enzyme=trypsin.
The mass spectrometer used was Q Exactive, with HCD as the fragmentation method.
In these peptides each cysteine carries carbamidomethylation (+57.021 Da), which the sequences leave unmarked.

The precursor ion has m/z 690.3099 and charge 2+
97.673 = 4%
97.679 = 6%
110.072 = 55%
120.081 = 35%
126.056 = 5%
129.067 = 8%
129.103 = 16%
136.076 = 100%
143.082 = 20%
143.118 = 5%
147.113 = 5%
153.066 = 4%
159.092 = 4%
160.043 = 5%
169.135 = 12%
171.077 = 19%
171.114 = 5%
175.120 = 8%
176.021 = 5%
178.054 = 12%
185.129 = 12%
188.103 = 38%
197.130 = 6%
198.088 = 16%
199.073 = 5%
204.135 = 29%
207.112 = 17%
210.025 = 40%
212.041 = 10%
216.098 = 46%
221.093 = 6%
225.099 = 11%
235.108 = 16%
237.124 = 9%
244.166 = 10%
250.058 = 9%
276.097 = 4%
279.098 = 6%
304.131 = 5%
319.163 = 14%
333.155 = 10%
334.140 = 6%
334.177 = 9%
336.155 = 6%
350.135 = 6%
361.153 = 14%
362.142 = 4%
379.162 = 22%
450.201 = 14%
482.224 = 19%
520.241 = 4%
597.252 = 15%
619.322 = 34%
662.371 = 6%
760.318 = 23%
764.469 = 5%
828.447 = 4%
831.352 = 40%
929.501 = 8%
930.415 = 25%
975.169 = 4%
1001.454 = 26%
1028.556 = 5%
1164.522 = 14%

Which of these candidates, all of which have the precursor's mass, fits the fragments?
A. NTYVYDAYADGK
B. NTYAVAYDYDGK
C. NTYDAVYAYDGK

B. A count of matched b and y ions gives 7 for A, 13 for B and 8 for C.

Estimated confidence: 99%
Peak annotations: 129.103 is y1-H2O, 136.076 is immonium Y, 143.118 is internal-AV-CO, 147.113 is y1, 171.114 is internal-AV, 188.103 is a2, 198.088 is b2-H2O, 199.073 is b2-NH3, 204.135 is y2, 207.112 is internal-YA-CO, 216.098 is b2, 235.108 is internal-YA, 279.098 is internal-YD, 319.163 is y3, 334.177 is internal-YAV, 336.155 is internal-TYA, 350.135 is internal-AYD, 361.153 is b3-H2O, 379.162 is b3, 450.201 is b4, 482.224 is y4, 597.252 is y5, 760.318 is y6, 831.352 is y7, 930.415 is y8, 1001.454 is y9, 1164.522 is y10